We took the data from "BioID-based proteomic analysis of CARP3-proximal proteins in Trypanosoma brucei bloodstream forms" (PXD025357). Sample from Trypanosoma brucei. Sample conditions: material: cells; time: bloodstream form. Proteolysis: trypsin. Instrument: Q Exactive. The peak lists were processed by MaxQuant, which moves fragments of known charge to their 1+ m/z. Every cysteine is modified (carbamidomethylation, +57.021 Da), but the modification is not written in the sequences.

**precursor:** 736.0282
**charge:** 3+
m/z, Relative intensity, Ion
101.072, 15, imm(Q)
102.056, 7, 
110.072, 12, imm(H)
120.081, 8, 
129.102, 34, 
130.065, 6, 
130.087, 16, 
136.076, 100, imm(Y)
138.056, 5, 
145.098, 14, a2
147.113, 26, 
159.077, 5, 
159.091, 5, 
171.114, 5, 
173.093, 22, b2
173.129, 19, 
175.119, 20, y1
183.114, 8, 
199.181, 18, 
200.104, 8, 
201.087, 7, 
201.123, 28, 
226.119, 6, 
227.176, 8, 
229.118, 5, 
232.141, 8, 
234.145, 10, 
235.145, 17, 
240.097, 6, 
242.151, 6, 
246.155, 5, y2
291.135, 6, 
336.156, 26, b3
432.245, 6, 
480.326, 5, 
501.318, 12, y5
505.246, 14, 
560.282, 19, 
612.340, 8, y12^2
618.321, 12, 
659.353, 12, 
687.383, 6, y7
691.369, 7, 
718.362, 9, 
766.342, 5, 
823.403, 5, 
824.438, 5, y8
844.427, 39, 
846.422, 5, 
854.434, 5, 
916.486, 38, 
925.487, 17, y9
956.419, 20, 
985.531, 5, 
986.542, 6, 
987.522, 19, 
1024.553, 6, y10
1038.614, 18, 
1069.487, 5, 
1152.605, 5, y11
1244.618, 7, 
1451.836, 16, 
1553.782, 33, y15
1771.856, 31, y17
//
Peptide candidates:
- TAYVAM[Oxidation]AQMAQVTHADALAAR, 70%
- TAYVAMAQM[Oxidation]AQVTHADALAAR, 30%
Protein match: Protein phosphatase 2C, putative (Tb06.28P18.780, Q585N1); Residues: 302-322; Taxon: Trypanosoma brucei; Neutral mass: 2205.063 Da